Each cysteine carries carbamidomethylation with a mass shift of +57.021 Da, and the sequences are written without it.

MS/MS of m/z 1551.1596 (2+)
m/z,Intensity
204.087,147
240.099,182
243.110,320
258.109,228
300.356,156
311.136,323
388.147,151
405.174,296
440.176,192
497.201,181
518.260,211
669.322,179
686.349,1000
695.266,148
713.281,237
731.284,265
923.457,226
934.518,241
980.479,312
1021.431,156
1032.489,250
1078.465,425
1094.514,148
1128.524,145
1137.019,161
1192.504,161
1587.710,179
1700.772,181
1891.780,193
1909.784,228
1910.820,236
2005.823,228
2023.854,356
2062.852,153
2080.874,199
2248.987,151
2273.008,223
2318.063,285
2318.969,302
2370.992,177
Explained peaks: 405.174 (y4); 518.260 (y5); 686.349 (y7); 1021.431 (y10); 1078.465 (y11); 1192.504 (y12); 2370.992 (y24); 258.109 (b2); 731.284 (b7); 1909.784 (b19); 2023.854 (b20); 2080.874 (b21); 2248.987 (b23); 388.147 (y4-NH3); 669.322 (y7-NH3); 923.457 (y10-H3PO4); 980.479 (y11-H3PO4); 1094.514 (y12-H3PO4); 1910.820 (y19-NH3); 1137.019 (y24-H3PO4++); 240.099 (b2-H2O); 311.136 (b3-H2O); 440.176 (b4-H2O); 497.201 (b5-H2O); 713.281 (b7-H2O); 1891.780 (b19-H2O); 2005.823 (b20-H2O); 2062.852 (b21-H2O); 243.110 (internal-NQ)
Rank 1: EQAEGSEPTSGTEGPEHSVNGPAS(ph)PALNQGS
Certainty: 0.90
Molecular formula: C122H190N37O56P
Calculated monoisotopic mass: 3100.2895 Da
Precursor error: +4.9 ppm
Bond coverage: 9 of 30
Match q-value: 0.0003
Species: Homo sapiens
Measured neutral mass: 3100.305 Da
Stretches of unproven order: E1-Q2, A3-E7, P8-V19, P22-A23, P25-A26, N28-S31

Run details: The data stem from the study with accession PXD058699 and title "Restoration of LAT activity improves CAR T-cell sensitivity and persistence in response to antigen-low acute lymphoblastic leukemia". The sample material stems from Homo sapiens. The sample: strain: Jurkat (CD22BBz CAR clone) co-incubated with NALM6; material: cells; time: 15 min co-incubation; extract: phosphopeptides (TiO2 and Fe-NTA enrichment); fraction: high pH fraction 11. Proteolytic enzyme: trypsin. Tandem mass spectra were obtained on Q Exactive HF-X by means of HCD fragmentation.